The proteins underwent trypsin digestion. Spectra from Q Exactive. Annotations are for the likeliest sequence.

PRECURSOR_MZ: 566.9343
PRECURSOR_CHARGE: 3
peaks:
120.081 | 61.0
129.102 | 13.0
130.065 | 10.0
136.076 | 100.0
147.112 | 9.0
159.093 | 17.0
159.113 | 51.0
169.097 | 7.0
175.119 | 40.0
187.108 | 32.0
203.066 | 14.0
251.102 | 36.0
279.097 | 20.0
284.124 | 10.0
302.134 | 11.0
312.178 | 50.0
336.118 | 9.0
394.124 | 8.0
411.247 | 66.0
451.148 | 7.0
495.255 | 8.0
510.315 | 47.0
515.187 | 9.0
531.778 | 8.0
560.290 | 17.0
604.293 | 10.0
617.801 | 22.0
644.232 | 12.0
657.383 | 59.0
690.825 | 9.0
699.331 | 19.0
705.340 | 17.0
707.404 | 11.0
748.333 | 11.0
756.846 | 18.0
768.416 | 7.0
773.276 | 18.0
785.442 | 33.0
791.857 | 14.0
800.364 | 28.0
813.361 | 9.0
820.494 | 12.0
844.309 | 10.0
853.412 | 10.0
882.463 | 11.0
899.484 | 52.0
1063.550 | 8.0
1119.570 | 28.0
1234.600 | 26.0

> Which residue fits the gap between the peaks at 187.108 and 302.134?
The gap is 115.026, which matches aspartate (D), residue mass 115.027.

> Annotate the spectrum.
y1 at 175.119; y2 at 312.178; y3 at 411.247; y4 at 510.315; y5 at 657.383; y6 at 785.442; y7 at 899.484; y8++ at 531.778; y9 at 1119.570; y9++ at 560.290; y10 at 1234.600; y10++ at 617.801; y11++ at 699.331; y12++ at 756.846; y13++ at 800.364; b2 at 187.108; b3 at 302.134; y6-NH3 at 768.416; y7-NH3 at 882.463; y11-NH3++ at 690.825; y12-NH3++ at 748.333; y13-NH3++ at 791.857; b2-H2O at 169.097; b3-H2O at 284.124; a2 at 159.113; int(SD) at 203.066; int(DY-CO) at 251.102; int(DY) at 279.097; int(YDG) at 336.118; int(DYD) at 394.124; int(DYDG) at 451.148; immonium F at 120.081; immonium Y at 136.076

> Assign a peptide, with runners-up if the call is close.
  VSDYDGYNQFVVHR (prob. 0.99)

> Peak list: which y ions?
y1, y2, y3, y4, y5, y6, y7, y8, y9, y10, y11, y12 and y13.

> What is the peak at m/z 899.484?
m/z 899.484 is identified as y7, representing the last 7 residues (NQFVVHR), charge 1+.

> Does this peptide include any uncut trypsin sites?
None present.

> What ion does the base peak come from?
mz=136.076; ion=immonium Y; description=the immonium ion of tyrosine